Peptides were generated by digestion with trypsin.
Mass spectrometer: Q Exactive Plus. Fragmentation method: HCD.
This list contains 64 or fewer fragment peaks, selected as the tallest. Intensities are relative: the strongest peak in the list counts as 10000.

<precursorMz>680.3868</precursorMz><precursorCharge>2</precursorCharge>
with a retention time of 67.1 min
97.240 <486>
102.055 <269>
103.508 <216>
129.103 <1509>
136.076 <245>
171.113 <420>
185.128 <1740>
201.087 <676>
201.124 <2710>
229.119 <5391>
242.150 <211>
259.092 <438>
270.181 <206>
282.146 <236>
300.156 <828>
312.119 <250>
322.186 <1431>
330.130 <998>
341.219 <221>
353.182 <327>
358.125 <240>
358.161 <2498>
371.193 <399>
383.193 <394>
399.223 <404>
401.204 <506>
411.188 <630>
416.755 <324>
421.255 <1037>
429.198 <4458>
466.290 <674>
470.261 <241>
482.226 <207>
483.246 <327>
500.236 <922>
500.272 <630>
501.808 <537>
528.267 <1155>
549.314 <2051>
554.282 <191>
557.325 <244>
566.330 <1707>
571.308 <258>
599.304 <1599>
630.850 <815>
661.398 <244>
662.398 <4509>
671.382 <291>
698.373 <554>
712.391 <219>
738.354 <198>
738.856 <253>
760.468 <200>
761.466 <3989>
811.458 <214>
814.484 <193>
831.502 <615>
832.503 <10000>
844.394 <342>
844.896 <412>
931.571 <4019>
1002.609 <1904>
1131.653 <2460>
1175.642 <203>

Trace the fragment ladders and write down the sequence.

The precursor has m/z 680.3868 and charge 2+, which gives a neutral mass of 1358.759 Da.

y ions read from the C-terminal end; the starting point is water plus a proton (19.018):
y1 185.128: +166.110 = R(+10.01)
y2 322.186: +137.058 = H
y3 421.255: +99.069 = V
y4 549.314: +128.059 = Q
y5 662.398: +113.084 = L/I
y6 761.466: +99.068 = V
y7 832.503: +71.037 = A
y8 931.571: +99.068 = V
y9 1002.609: +71.038 = A
y10 1131.653: +129.044 = E
From the last y ion to the intact peptide (MH+): 228.11 = possibly D + L/I, or E + V

Reading from the N-terminal end, the b series starts at a proton (1.007):
b2 229.119: +228.112 = possibly D + L/I, or E + V, or M + P
b3 358.161: +129.042 = E
b4 429.198: +71.037 = A
b5 528.267: +99.069 = V
b6 599.304: +71.037 = A
b7 698.373: +99.069 = V
b8 811.458: +113.085 = L/I
b(n) 1175.642: +364.184 = an unresolved gap
Difference between MH+ less water and the last b ion: 166.11 = R(+10.01)

What the steps support is [228.112 Da]EAVAVLQVHR(+10.01); they leave the rest open. L is written for L/I.

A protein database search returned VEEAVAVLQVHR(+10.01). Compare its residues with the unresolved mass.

228.112 Da is VE, whose residues add up to 228.111.
Total: 1358.755 Da calculated, 1358.759 Da from the precursor.

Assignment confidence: 99%
Ions assigned:
185.128: y1
322.186: y2
421.255: y3
549.314: y4
662.398: y5
761.466: y6
832.503: y7
416.755: y7++
931.571: y8
466.290: y8++
1002.609: y9
501.808: y9++
1131.653: y10
566.330: y10++
630.850: y11++
229.119: b2
358.161: b3
429.198: b4
528.267: b5
599.304: b6
698.373: b7
811.458: b8
1175.642: b11
557.325: y10-H2O++
411.188: b4-H2O
201.124: a2
401.204: a4
500.272: a5
571.308: a6
671.382: p-H2O++
171.113: internal AV
201.087: internal EA
242.150: internal LQ
259.092: internal EE
270.181: internal VAV
282.146: internal EAV-H2O
300.156: internal EAV
312.119: internal EEA-H2O
330.130: internal EEA
341.219: internal VLQ
371.193: internal EAVA
102.055: imm. E